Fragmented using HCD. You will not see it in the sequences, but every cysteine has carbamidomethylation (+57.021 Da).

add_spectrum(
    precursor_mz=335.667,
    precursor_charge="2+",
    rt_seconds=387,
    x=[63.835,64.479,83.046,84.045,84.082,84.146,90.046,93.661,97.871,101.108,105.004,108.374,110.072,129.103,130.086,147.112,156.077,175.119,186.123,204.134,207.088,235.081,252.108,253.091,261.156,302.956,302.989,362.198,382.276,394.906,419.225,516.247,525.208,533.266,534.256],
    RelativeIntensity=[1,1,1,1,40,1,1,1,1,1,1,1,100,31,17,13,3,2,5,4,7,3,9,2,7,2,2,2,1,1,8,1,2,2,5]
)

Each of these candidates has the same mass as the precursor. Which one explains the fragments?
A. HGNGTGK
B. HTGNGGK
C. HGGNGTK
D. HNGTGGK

The answer is D. Series b and y, matched ions: 4 for A, 4 for B, 4 for C and 7 for D.

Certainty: confident, 99%
Fragment matches: 147.112 -> y1 +K, 204.134 -> y2 +G, 261.156 -> y3 +G, 362.198 -> y4 +T, 419.225 -> y5 +G, 533.266 -> y6 +N, 252.108 -> b2 +HN, 129.103 -> y1-H2O, 130.086 -> y1-NH3, 186.123 -> y2-H2O, 235.081 -> b2-NH3, 84.082 -> imm(K-NH3), 101.108 -> imm(K), 110.072 -> imm(H)